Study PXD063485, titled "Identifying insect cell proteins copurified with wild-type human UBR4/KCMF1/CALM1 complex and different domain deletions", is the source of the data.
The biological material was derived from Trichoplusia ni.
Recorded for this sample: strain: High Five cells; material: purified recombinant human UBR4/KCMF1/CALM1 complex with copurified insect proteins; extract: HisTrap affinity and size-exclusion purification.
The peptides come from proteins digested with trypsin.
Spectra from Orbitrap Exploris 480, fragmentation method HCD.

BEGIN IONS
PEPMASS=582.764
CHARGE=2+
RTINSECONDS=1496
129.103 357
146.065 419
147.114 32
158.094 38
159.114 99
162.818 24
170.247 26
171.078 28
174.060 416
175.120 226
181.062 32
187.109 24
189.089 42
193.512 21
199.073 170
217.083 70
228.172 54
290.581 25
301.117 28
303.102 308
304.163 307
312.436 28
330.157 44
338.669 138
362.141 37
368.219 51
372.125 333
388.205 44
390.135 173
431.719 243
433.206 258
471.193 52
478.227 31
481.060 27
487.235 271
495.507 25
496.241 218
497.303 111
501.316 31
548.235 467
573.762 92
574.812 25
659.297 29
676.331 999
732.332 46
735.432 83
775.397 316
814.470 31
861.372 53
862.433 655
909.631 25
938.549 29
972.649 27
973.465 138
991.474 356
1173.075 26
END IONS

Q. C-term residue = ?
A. R = arginine.

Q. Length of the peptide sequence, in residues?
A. The peptide has 9 residues.

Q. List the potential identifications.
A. (ac)-MESVKDEER (prob. 0.99)

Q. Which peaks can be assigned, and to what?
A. a1 = 146.065, y1-NH3 = 158.094, internal SV-CO = 159.114, b1 = 174.060, y1 = 175.120, internal SV = 187.109, internal ES-CO = 189.089, internal ES-H2O = 199.073, internal ES = 217.083, internal VK = 228.172, b2 = 303.102, y2 = 304.163, y5-NH3^2+ = 330.157, y5^2+ = 338.669, a3 = 362.141, b3-H2O = 372.125, y6^2+ = 388.205, b3 = 390.135, y7^2+ = 431.719, y3 = 433.206, b4-H2O = 471.193, y8-H2O^2+ = 487.235, y8^2+ = 496.241, y4 = 548.235, precursor-H2O^2+ = 573.762, y5-NH3 = 659.297, y5 = 676.331, b6 = 732.332, y6 = 775.397, b7 = 861.372, y7 = 862.433, y8-H2O = 973.465, y8 = 991.474